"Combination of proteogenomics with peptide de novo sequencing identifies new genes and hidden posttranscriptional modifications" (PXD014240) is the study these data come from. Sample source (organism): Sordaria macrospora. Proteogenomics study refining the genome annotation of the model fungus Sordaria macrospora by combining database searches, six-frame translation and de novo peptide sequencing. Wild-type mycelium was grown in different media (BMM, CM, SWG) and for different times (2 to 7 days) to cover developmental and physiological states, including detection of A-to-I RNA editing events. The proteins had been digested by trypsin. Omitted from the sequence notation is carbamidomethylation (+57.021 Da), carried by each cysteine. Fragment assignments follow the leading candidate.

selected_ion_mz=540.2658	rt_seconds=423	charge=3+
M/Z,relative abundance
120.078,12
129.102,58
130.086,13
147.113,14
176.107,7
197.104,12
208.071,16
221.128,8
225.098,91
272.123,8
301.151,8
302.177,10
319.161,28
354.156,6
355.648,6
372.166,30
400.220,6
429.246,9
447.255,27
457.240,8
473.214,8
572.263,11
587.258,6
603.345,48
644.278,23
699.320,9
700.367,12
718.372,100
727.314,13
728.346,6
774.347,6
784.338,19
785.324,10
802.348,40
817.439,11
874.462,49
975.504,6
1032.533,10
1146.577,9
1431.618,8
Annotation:
147.113,y1
319.161,y3
447.255,y4
603.345,y6
302.177,y6^2+
718.372,y7
817.439,y8
874.462,y9
975.504,y10
1032.533,y11
1146.577,y12
225.098,b2
372.166,b3
473.214,b4
587.258,b5
644.278,b6
802.348,b8
129.102,y1-18
130.086,y1-17
301.151,y3-18
429.246,y4-18
700.367,y7-18
400.220,y8-18^2+
354.156,b3-18
727.314,b7-18
784.338,b8-18
785.324,b8-17
197.104,a2
774.347,a8
272.123,GVN(deam) internal
Assignment: SHFTNGTGVN(deam)GVKGDK
Assignment confidence: 0.99
Elemental formula: C68H107N21O25 | Share of listed intensity explained: 88% | Backbone bonds with an ion: 12 of 15 | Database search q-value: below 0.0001 | Protein match: Uncharacterized protein (SMACR_03465, A0A8S8ZXP4) | Residues: 1369-1384 | Precursor neutral mass: 1617.776 Da | Stretches of unproven order: S1-H2, G11-V12, G14-D15